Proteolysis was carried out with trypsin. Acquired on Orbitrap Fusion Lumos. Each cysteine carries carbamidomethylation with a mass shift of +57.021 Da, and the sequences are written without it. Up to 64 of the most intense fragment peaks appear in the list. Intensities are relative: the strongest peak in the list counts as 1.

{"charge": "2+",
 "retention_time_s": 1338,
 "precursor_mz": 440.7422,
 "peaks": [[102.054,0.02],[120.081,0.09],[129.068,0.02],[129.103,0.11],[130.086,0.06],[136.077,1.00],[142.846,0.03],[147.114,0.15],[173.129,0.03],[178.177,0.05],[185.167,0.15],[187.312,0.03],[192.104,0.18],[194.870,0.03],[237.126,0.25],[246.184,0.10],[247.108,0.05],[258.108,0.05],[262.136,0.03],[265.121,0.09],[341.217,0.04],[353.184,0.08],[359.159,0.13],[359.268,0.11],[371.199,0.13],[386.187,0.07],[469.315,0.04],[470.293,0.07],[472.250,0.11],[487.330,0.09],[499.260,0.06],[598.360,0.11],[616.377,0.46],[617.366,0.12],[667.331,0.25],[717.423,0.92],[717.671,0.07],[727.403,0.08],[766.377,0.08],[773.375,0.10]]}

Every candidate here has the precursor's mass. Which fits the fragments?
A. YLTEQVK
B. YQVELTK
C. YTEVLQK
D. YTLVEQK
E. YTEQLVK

Chosen: E (YTEQLVK).

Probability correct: 99%
Ion assignments:
136.077  imm Y
717.423  y6
616.377  y5
237.126  a2
147.114  y1
371.199  internal-EQL
359.159  internal-TEQ
359.268  y3
598.360  y5-H2O
129.103  y1-H2O
246.184  y2
487.330  y4
265.121  b2
353.184  internal-EQL-H2O
130.086  y1-NH3
247.108  b2-H2O